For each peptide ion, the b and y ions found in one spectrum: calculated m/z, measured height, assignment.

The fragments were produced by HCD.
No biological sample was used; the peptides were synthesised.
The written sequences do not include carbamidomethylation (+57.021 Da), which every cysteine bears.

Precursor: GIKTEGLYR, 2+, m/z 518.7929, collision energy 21
171.113 <20> = b2
175.119 <50> = y1
299.208 <90> = b3
338.182 <30> = y2
400.255 <70> = b4
433.740 <999> = y7++
490.282 <60> = y8++
508.288 <220> = y4
529.298 <130> = b5
637.330 <200> = y5
699.404 <20> = b7
738.378 <799> = y6
862.467 <20> = b8
866.473 <230> = y7

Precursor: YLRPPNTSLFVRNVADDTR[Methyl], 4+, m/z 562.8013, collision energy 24
277.155 <120> = b2
290.182 <120> = y2
314.184 <20> = b5++
371.206 <80> = b6++
402.879 <20> = y10+++
421.730 <150> = b7++
433.256 <30> = b3
440.574 <50> = y11+++
465.246 <160> = b8++
480.746 <20> = y8++
520.236 <20> = y4
521.788 <70> = b9++
530.281 <190> = y9++
553.311 <30> = b14+++
591.273 <30> = y5
603.815 <619> = y10++
605.983 <90> = y16+++
658.017 <999> = y17+++
660.357 <609> = y11++
695.711 <549> = y18+++
703.873 <360> = y12++
741.404 <120> = b6
754.397 <190> = y13++
811.418 <30> = y14++
842.452 <70> = b7
929.484 <90> = b8

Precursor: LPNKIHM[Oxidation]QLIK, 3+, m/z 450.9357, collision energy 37
147.113 <999> = y1
211.144 <80> = b2
260.197 <380> = y2
325.187 <140> = b3
352.216 <30> = b6++
373.281 <110> = y3
393.221 <130> = y6++
425.734 <30> = b7++
453.282 <370> = b4
489.763 <460> = b8++
501.340 <160> = y4
513.810 <110> = y8++
546.305 <70> = b9++
566.366 <30> = b5
570.832 <200> = y9++
619.358 <170> = y10++
648.375 <220> = y5
703.425 <130> = b6
785.434 <410> = y6
850.460 <20> = b7
898.518 <190> = y7
978.519 <70> = b8
1026.613 <50> = y8
1091.603 <30> = b9